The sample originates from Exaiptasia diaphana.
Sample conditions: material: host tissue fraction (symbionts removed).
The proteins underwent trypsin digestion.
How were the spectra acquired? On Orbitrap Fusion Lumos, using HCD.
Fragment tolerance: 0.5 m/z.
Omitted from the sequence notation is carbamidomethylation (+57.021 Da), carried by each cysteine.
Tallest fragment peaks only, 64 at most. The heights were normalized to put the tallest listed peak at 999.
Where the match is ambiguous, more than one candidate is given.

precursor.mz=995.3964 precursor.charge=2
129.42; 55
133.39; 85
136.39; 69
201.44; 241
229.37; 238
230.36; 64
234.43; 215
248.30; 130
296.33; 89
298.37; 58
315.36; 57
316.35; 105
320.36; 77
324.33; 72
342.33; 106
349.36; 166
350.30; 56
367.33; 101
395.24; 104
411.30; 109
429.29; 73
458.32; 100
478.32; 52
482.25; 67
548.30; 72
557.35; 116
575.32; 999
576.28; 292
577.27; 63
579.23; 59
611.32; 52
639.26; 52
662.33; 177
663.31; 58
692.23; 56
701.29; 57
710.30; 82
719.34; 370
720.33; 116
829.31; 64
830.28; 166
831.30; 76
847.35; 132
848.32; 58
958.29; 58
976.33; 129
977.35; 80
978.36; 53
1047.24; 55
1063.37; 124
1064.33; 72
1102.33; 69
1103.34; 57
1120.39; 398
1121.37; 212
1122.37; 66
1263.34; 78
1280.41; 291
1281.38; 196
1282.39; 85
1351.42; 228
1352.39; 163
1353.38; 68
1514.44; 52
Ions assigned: 229.37 b2, 234.43 y2, 316.35 b3, 349.36 y3, 350.30 y3 isotope, 458.32 b4-H2O, 478.32 y4, 557.35 y5-H2O, 575.32 y5, 576.28 y5 isotope, 611.32 a5, 639.26 b5, 662.33 y6, 663.31 y6 isotope, 692.23 b6-H2O, 701.29 y7-H2O, 710.30 b6, 719.34 y7, 720.33 y7 isotope, 830.28 y8-NH3, 831.30 y8-NH3 isotope, 847.35 y8, 848.32 y8 isotope, 958.29 y9-H2O, 976.33 y9, 977.35 y9 isotope, 1063.37 y10, 1064.33 y10 isotope, 1120.39 y11, 1121.37 y11 isotope, 1280.41 y12, 1281.38 y12 isotope, 1351.42 y13, 1352.39 y13 isotope, 1514.44 y14
Likeliest peptide: DLSCYACGSEQGSPEDSK (prob. 99%)
Formula: C78H120N22O35S2; Calculated monoisotopic mass: 1988.7728 Da; Error: +2.7 ppm; Explained intensity: 71%; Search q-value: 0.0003; Precursor neutral mass: 1988.778 Da